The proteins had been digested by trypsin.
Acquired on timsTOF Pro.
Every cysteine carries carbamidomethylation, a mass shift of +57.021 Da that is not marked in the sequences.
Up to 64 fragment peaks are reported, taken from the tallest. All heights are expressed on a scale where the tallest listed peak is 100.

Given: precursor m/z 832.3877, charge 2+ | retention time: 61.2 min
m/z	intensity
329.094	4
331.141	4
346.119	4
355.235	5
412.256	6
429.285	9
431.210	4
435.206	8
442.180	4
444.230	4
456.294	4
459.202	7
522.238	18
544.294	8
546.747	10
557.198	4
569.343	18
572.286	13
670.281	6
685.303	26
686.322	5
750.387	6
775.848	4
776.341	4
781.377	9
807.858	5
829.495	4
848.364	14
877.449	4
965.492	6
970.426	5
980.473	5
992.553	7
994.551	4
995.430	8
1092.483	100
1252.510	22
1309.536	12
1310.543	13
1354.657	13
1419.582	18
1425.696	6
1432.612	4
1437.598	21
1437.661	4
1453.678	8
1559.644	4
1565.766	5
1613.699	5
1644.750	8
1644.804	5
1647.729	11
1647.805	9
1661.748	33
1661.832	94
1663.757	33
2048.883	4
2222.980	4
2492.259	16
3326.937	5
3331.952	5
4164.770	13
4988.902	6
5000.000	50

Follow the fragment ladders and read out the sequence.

The precursor is at m/z 832.3877, its charge is 2+, and its neutral mass is 1662.761 Da.

With water plus a proton (19.018) as the starting point, the y ladder from the C-terminus reads:
y? 435.206: +416.188 = a gap of unknown composition
y? 522.238: +87.032 = S
y? 685.303: +163.065 = Y
y? 848.364: +163.061 = Y
y? 995.430: +147.066 = F
y? 1092.483: +97.053 = P
y? 1252.510: +160.027 = C(+57.02)
y? 1309.536: +57.026 = G
y? 1437.598: +128.062 = Q
Delta mass, final y ion to intact peptide (MH+): 226.17 = a mass that would fit L/I + L/I

Series: b; read from: N-terminus; start: a proton (1.007):
b? 355.235: +354.228 = a gap of unknown composition
b? 412.256: +57.021 = G
b? 572.286: +160.030 = C(+57.02)

Combined: [226.17 Da]QGCPFYYS[416.188 Da]. These steps give only the mass of each gap.

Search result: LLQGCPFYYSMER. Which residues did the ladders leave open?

226.17: LL, 226.168 by calculation
416.188: MER, 416.184 by calculation
Whole peptide: calculated 1662.753 Da, measured 1662.761.

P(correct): 99%
Peak labels:
mz,ion
346.119,int(QGC)
355.235,b3
412.256,b4
435.206,y3
459.202,int(LQGC)
522.238,y4
544.294,a5
546.747,y8^2
572.286,b5
685.303,y5
775.848,y12^2
848.364,y6
995.430,y7
1092.483,y8
1252.510,y9
1309.536,y10
1310.543,y10+i
1419.582,y11-18
1437.598,y11
1663.757,parent